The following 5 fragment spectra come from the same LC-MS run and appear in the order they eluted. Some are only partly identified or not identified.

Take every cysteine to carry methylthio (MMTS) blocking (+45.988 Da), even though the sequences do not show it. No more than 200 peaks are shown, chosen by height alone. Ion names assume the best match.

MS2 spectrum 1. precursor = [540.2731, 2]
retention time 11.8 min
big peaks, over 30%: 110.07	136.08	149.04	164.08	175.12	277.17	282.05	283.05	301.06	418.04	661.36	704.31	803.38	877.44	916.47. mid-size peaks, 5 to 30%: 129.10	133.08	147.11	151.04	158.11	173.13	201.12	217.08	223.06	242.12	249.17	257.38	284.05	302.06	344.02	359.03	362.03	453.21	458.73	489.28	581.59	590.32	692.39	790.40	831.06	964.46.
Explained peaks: 175.12: y1+, 453.21: y3+, 704.31: y5+, 803.38: y6+, 916.47: y7+, 458.73: y7++, 164.08: b1+, 277.17: b2+, 790.40: b6+, 249.17: a2+, 110.07: imm(H)
Peptide call: [+26.0157]-HLVNHYDR
Confidence in the match: 80%

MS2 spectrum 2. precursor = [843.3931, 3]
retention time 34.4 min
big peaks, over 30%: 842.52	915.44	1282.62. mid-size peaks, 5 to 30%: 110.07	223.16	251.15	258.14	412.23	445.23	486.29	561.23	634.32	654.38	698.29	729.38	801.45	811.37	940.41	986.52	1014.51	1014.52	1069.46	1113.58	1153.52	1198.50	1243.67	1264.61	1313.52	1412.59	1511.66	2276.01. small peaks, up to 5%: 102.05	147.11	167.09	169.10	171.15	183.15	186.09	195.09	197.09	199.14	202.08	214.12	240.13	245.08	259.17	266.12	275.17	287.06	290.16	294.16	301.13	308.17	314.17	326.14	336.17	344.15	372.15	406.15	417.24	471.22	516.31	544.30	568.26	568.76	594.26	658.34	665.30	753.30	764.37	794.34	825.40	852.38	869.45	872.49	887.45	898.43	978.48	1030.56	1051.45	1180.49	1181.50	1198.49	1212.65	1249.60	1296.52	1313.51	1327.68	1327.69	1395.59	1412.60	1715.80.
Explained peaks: 147.11: y1+, 275.17: y2+, 412.23: y3+, 561.23: y4+, 698.29: y5+, 811.37: y6+, 940.41: y7+, 1069.46: y8+, 1198.50: y9+, 1313.52: y10+, 1412.59: y11+, 1511.66: y12+, 251.15: b2+, 308.17: b3+, 445.23: b4+, 544.30: b5+, 658.34: b6+, 729.38: b7+, 915.44: b9+, 1014.51: b10+, 1113.58: b11+, 1212.65: b12+, 1327.68: b13+, 258.14: y2-NH3+, 794.34: y6-NH3+, 1051.45: y8-H2O+, 1180.49: y9-H2O+, 290.16: b3-H2O+, 223.16: a2+, 417.24: a4+, 516.31: a5+, 887.45: a9+, 986.52: a10+, 171.15: int. VV-CO, 186.09: int. NA, 199.14: int. VV, 214.12: int. VN, 245.08: int. DE, 266.12: int. HQ, 287.06: int. HC, 294.16: int. GHV, 314.17: int. VVD, 102.05: imm(E), 110.07: imm(H), 1181.50: y9-H2O+ isotope
Peptide call: HLGHVNADAVVVDEEELHCHQK with an M+3 precursor
Confidence in the match: 99%

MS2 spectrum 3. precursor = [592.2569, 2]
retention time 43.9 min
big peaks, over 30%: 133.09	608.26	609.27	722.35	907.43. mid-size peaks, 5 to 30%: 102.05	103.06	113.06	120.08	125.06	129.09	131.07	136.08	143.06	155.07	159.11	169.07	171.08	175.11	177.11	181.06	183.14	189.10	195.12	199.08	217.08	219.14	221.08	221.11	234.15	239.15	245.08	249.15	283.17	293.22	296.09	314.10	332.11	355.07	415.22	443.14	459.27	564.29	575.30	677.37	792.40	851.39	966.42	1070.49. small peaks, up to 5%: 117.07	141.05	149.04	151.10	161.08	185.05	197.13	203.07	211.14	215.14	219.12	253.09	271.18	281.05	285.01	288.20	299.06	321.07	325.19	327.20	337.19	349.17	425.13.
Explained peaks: 288.20: y2+, 459.27: y4+, 608.26: y5+, 217.08: b2+, 332.11: b3+, 271.18: y2-NH3+, 314.10: b3-H2O+, 443.14: b4-H2O+, 102.05: a1+, 609.27: y5+ isotope
Peptide call: ESDEICGNLR with an M+2 precursor
Confidence in the match: 90%

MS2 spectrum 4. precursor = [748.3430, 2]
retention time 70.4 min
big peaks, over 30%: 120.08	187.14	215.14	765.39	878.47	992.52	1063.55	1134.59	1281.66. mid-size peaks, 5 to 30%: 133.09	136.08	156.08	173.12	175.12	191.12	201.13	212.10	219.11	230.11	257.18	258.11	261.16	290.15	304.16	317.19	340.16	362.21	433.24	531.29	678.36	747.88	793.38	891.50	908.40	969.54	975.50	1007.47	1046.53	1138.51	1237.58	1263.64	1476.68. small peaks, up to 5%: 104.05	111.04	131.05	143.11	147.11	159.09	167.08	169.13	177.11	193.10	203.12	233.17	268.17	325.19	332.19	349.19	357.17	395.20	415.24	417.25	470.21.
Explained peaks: 175.12: y1+, 793.38: y6+, 908.40: y7+, 1007.47: y8+, 1138.51: y9+, 1237.58: y10+, 258.11: b2+, 357.17: b3+, 340.16: b3-NH3+, 470.21: b4-H2O+, 230.11: a2+, 104.05: imm(M)
Peptide call: QEVMVDLVEQCR with an M+1 precursor
Confidence in the match: 80%

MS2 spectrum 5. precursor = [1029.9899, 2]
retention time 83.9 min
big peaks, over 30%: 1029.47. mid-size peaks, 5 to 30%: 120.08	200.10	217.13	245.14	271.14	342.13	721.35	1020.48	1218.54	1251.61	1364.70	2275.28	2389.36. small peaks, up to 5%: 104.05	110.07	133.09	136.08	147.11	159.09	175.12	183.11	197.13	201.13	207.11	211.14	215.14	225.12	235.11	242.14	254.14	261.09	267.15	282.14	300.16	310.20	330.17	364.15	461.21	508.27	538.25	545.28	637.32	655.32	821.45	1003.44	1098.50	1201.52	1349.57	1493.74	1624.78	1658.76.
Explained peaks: 147.11: y1+, 508.27: y4+, 637.32: y5+, 821.45: y7+, 1251.61: y11+, 1364.70: y12+, 1493.74: y13+, 1624.78: y14+, 200.10: b2+, 271.14: b3+, 1020.48: p-H2O++, 300.16: int. DLA, 330.17: int. ELS, 461.21: int. MELS, 104.05: imm(M), 120.08: imm(F), 136.08: imm(Y)
Peptide call: AQAYMELSDLDLAEFDVK with an M+1 precursor
Confidence in the match: 99%

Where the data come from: The analysed material came from Arabidopsis thaliana. The sample: extract: anti-GFP immunoprecipitation. Digestion protease: trypsin. Analysis was carried out on Orbitrap Exploris 480.